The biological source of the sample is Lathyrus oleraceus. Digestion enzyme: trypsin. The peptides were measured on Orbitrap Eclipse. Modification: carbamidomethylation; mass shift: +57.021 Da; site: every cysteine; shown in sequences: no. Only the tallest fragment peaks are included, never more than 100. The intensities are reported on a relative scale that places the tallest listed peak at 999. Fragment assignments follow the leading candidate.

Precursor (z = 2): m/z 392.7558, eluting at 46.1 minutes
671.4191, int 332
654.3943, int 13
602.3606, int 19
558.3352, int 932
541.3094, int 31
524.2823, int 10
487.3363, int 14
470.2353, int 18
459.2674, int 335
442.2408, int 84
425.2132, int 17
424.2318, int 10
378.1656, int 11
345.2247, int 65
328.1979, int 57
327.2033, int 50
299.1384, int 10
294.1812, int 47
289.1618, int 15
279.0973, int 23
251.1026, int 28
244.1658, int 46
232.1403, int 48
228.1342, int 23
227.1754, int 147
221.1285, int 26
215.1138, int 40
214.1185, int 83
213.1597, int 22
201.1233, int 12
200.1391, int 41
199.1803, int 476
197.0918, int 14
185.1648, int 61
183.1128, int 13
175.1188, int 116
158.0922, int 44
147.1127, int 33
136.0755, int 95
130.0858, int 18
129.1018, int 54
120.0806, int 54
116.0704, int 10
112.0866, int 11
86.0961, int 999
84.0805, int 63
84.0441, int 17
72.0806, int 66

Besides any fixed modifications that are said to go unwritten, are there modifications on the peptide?
Negative.

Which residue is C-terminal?
R = arginine.

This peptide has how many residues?
7 amino acid residues.

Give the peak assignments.
175.12 y1 +R
232.14 y2 +G
345.22 y3 +L
459.27 y4 +N
558.34 y5 +V
671.42 y6 +L
227.18 b2 +IL
158.09 y1-17
215.11 y2-17
328.20 y3-17
442.24 y4-17
541.31 y5-17
654.39 y6-17
199.18 a2
185.16 int(LV-28)
200.14 int(NL-28)
213.16 int(LV)
214.12 int(VN)
228.13 int(NL)
327.20 int(LVN)
72.08 imm(V)
86.10 imm(L/I)
112.09 imm(R-17)

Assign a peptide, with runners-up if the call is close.
1. ILVNLGR, probability 99%

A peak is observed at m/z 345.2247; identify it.
m/z 345.2247 = y3; the last 3 residues (LGR), charge 1+.

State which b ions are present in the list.
b2.